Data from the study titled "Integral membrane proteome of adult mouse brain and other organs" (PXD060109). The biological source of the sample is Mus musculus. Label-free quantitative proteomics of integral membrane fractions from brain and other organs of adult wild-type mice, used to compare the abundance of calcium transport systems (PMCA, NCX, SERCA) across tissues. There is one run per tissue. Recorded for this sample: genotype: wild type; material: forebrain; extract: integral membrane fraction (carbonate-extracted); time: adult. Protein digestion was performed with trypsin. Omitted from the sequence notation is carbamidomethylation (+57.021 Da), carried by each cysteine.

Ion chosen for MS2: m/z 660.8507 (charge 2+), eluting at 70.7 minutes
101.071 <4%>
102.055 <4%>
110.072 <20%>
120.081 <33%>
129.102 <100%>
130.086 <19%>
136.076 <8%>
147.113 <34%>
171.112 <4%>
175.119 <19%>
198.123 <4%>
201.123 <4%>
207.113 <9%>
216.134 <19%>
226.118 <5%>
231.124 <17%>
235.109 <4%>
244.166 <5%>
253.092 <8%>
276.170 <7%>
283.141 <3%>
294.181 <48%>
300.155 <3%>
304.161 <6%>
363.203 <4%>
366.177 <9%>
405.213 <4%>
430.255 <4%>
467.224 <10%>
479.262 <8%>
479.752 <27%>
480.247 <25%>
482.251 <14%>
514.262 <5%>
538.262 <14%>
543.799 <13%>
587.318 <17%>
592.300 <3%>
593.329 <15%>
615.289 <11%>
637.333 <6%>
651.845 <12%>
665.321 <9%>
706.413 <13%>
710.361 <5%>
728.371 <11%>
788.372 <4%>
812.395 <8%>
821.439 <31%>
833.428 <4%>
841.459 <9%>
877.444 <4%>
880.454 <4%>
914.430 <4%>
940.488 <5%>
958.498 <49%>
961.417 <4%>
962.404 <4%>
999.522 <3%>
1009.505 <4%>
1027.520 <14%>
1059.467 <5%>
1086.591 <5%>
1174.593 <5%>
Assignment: FSKHDIIGEFK
Confidence: 99%
Next best: n/a
Modifications: none
Molecular formula: C62H93N15O17
Calculated monoisotopic mass: 1319.6874 Da
Precursor mass error: -0.4 ppm
Intensity explained: 80%
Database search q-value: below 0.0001
Taxon: Mus musculus
Labelled peaks: y(1) +K = 147.113 | y(2) +F = 294.181 | y(4) +GE = 480.247 | y(5) +I = 593.329 | y(6) +I = 706.413 | y(7) +D = 821.439 | y(8) +H = 958.498 | y(8)^2+ = 479.752 | y(9) +K = 1086.591 | y(9)^2+ = 543.799 | y(10)^2+ +S = 587.318 | b(2) +FS = 235.109 | b(3) +K = 363.203 | b(5) +HD = 615.289 | b(6) +I = 728.371 | b(7) +I = 841.459 | b(9) +GE = 1027.520 | b(9)^2+ = 514.262 | b(10) +F = 1174.593 | y(1)-H2O = 129.102 | y(1)-NH3 = 130.086 | y(2)-H2O = 276.170 | y(3)-H2O = 405.213 | y(8)-H2O = 940.488 | b(4)-H2O = 482.251 | b(6)-H2O = 710.361 | b(9)-H2O = 1009.505 | a(2) = 207.113 | a(9) = 999.522 | precursor-H2O^2+ = 651.845 | internal IG = 171.112 | internal SK-H2O = 198.123 | internal SK = 216.134 | internal HD = 253.092 | internal IGE = 300.155 | internal HDI = 366.177 | internal HDII = 479.262 | imm E = 102.055 | imm H = 110.072 | imm F = 120.081